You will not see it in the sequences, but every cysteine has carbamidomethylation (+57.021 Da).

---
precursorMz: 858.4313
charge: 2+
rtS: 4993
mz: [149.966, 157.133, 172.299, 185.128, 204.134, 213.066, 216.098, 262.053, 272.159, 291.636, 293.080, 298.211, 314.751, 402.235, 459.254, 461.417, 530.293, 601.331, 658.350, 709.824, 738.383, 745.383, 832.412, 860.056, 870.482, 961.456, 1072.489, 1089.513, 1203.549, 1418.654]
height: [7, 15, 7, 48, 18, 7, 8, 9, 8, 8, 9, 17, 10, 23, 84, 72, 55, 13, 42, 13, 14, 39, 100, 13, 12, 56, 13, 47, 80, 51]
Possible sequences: {"LALSQNQQ[Deamidated]SSGAAGPTGK": "99%"}
Mods: deamidation on Q8
Calculated monoisotopic mass: 1714.8486 Da
Precursor mass error: -0.3 ppm
Bond coverage: 13 of 17
Source protein: Luc7-like protein 3 (LUC7L3, O95232)
Taxon: Homo sapiens
Observed mass: 1714.848 Da
Fragment annotation:
* 832.412 = y10
* 459.254 = y5
* 1203.549 = y13
* 961.456 = y11
* 530.293 = y6
* 1418.654 = y15
* 185.128 = b2
* 1089.513 = y12
* 658.350 = y8
* 745.383 = y9
* 402.235 = y4
* 204.134 = y2
* 298.211 = b3
* 157.133 = a2
* 738.383 = b7-NH3
* 601.331 = y7
* 709.824 = y15^2+
* 1072.489 = y12-NH3
* 216.098 = SQ internal
* 272.159 = ALS internal

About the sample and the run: Sample from Homo sapiens. Sample details: strain: U2OS; material: whole cell lysate; method: SILAC (light vs heavy arginine), Q Exactive Top10 DDA. The proteins underwent trypsin digestion. The data were collected using HCD fragmentation.